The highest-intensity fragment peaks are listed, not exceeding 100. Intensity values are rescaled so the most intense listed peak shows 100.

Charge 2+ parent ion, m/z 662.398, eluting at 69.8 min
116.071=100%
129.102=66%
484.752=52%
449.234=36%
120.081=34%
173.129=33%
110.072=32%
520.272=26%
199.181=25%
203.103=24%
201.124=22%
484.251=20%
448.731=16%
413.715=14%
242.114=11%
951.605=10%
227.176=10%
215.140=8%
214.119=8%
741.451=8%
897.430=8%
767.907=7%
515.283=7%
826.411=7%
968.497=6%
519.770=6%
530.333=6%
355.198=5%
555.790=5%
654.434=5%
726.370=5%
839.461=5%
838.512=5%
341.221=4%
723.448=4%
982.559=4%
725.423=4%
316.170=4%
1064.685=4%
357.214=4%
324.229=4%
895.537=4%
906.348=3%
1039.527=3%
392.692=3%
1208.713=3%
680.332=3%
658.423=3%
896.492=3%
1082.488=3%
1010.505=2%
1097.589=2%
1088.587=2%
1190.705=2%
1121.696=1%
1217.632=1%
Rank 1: IIKDLASPLLGSP, probability 99%
PTMs: none
Formula: C61H106N14O18
Share of listed intensity explained: 29%
Bonds covered: 6 of 12
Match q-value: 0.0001
Source protein: G2/mitotic-specific cyclin-B2 (Ccnb2, P30276)
Location: 386-398
Organism: Mus musculus
Order taken from the database: K3-S7
Assignments:
* 116.071 = y1
* 199.181 = a2
* 203.103 = y2
* 227.176 = b2
* 242.114 = y3-H2O
* 324.229 = int PLL
* 355.198 = y4-H2O
* 357.214 = int IKD
* 723.448 = b7-H2O
* 741.451 = b7
* 838.512 = b8
* 1064.685 = b10
* 1121.696 = b11
* 1190.705 = b12-H2O

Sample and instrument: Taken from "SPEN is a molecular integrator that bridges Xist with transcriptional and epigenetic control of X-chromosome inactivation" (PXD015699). The sample was taken from Mus musculus. Sample details: material: nuclear extract; extract: GFP-trap immunoprecipitate. Proteins were cut into peptides with trypsin. Setup: Q Exactive HF-X, HCD.